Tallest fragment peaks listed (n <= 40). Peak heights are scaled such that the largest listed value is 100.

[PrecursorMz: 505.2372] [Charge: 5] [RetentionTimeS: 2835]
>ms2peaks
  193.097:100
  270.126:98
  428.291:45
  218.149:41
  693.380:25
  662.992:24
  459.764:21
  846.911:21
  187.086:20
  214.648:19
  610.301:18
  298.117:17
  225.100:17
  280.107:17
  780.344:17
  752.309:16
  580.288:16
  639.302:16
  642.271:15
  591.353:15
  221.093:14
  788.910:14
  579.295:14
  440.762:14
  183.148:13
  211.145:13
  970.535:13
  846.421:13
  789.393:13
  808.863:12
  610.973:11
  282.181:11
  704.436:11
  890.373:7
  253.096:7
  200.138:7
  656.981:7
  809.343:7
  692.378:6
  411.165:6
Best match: EWGYASHN[+0.9840]GPEHWHELYPIAK, more likely than not
Neutral mass: 2521.150 Da
Fragment ions: y(2) +AK at 218.15, y(4) +PI at 428.29, y(4)²⁺ at 214.65, y(5) +Y at 591.35, y(6) +L at 704.44, y(8) +HE at 970.54, y(13)²⁺ at 788.91, y(14)²⁺ +N[+0.9840] at 846.42, y(15)³⁺ +H at 610.30, y(16)³⁺ +S at 639.30, y(17)³⁺ +A at 662.99, y(2)-H2O at 200.14, b(2)-H2O at 298.12, internal PIA at 282.18, internal ASHN[+0.9840] at 411.17

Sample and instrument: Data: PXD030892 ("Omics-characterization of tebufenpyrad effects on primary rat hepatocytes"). Sample from Rattus norvegicus. Sample conditions: treatment: vehicle (DMSO); dose: 0 µM (1% DMSO); time: 24 h. The proteins had been digested by trypsin. Acquired on Q Exactive.